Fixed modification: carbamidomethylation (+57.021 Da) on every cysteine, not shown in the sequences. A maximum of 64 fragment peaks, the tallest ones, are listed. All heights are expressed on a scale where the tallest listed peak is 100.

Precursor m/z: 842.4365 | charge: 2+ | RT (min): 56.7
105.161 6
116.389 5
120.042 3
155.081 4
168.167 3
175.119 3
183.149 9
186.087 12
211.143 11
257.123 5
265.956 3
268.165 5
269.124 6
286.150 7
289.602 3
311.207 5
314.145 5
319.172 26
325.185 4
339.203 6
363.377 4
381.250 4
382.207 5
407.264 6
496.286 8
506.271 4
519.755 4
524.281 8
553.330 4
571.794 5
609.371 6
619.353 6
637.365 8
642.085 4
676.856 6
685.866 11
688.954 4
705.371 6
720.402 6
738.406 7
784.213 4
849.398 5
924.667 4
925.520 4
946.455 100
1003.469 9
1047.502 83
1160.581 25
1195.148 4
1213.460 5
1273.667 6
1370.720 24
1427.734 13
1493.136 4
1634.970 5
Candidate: GGAAGPLLTPSQSLDGSR (prob. 99%)
Formula: C70H118N22O26
Explained intensity: 80%
Bond coverage: 10 of 17
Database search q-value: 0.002
Peptide ends: one end was not made by the enzyme
Residues whose order the peaks leave open: G1-A3, S11-D15, G16-S17
Labelled peaks:
y1: 175.119
y3: 319.172
y8: 849.398
y9: 946.455
y10: 1047.502
y11: 1160.581
y12: 1273.667
y13: 1370.720
y13²⁺: 685.866
y14: 1427.734
b3: 186.087
b4: 257.123
b5: 314.145
b7: 524.281
b8: 637.365
b9: 738.406
y11-H2O²⁺: 571.794
y13-H2O²⁺: 676.856
y14-H2O²⁺: 705.371
b7-H2O: 506.271
b8-H2O: 619.353
b9-H2O: 720.402
a5: 286.150
a7: 496.286
a8: 609.371
internal GP: 155.081
internal PL-CO: 183.149
internal PL: 211.143
internal GPL: 268.165
internal AGPL: 339.203
internal GPLL: 381.250

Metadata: The sample under study is from Sus scrofa domesticus. Conditions of this sample: material: cerebellar synaptosome AMPA receptor complexes; treatment: GluA4 nanobody (Nb74) pull-down. Enzymatic digestion was performed using trypsin. Fragmentation: HCD; instrument: Q Exactive Plus.